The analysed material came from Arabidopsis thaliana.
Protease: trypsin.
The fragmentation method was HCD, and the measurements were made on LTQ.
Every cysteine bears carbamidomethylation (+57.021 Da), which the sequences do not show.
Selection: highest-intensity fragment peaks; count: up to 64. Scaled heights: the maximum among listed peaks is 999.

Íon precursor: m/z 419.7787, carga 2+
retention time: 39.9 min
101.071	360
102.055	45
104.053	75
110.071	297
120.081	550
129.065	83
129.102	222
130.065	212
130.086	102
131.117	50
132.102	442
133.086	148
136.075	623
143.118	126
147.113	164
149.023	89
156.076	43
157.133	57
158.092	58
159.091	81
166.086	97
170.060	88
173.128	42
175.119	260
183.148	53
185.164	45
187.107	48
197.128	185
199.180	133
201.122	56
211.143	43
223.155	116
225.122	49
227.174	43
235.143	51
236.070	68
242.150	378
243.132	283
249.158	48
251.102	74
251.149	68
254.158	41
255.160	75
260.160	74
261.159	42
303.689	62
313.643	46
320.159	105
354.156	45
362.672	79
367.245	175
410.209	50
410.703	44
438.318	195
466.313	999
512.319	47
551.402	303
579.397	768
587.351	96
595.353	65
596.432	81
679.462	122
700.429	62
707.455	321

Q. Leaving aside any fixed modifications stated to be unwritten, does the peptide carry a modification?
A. No modifications to list.

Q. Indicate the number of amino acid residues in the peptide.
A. The peptide is 7 residues long.

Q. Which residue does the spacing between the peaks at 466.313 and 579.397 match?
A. A residue mass of 113.084, that of leucine or isoleucine (L/I), matches the observed gap of 113.084.

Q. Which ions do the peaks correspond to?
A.
101.071: Q immonium
132.102: y1
242.150: y2-H2O
243.132: y2-NH3
254.158: b2
260.160: y2
367.245: b3
438.318: a4
466.313: b4
551.402: a5
579.397: b5
679.462: a6
707.455: b6

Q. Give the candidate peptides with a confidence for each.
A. RPLVLQL
Chance of being right: 0.95

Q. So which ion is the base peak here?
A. The ion observed at m/z 466.313 is b4. It represents the first 4 residues (RPLV), charge 1+.